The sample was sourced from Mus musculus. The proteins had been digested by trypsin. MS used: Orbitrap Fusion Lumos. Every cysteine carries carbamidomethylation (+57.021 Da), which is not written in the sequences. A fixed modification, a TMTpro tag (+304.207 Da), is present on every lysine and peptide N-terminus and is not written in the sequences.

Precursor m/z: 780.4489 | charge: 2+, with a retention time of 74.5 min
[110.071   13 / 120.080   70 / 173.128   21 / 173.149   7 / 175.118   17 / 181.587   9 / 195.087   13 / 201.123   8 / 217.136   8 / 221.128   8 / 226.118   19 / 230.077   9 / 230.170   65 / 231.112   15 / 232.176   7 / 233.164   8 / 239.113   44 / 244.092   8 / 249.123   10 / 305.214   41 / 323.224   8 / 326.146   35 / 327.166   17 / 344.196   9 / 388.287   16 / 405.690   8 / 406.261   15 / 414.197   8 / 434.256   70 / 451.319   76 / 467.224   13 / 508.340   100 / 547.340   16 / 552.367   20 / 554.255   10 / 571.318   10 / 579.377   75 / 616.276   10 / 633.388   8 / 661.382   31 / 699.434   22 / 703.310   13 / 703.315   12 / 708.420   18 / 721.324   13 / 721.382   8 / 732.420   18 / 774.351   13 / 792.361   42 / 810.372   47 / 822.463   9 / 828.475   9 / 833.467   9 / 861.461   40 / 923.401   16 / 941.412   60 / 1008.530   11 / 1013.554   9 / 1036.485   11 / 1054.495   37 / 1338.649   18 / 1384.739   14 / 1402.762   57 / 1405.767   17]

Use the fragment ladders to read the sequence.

The precursor sits at m/z 780.4489 with charge 2+, so the neutral mass is 1558.883 Da.

From the C-terminus, the y series, with water plus one proton (19.018) as its origin:
y1 451.319: +432.301 = K(+304.21)
y2 552.367: +101.048 = T
y3 699.434: +147.067 = F
y4 828.475: +129.041 = E
y6 1013.554: +185.079 = a gap that could be A + N, or G + Q
Gap from the last y ion to MH+: 546.34 = a gap that could be E + L/I, after taking off the terminal +304.21

b ladder (N-terminus first), start = proton (1.007):
b1 434.256: +433.249 = E with the terminal +304.21
b2 547.340: +113.084 = L/I
b3 661.382: +114.042 = N
b4 732.420: +71.038 = A
b5 861.461: +129.041 = E
b6 1008.530: +147.069 = F
The last b ion falls 533.35 short of MH+ minus water, which corresponds to a gap that could be K(+304.21) + T

The peptide in the match is ELNAEFTK, at 1558.885 Da by calculation. The ladders do not distinguish L from I.

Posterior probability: 0.99
Fragment matches:
immonium F: 120.080
tag ion: 305.214
a1: 406.261
b1: 434.256
y1: 451.319
b2: 547.340
y2: 552.367
a3: 633.388
b3: 661.382
y3: 699.434
b4: 732.420
y4: 828.475
a5: 833.467
b5: 861.461
b6: 1008.530
y6: 1013.554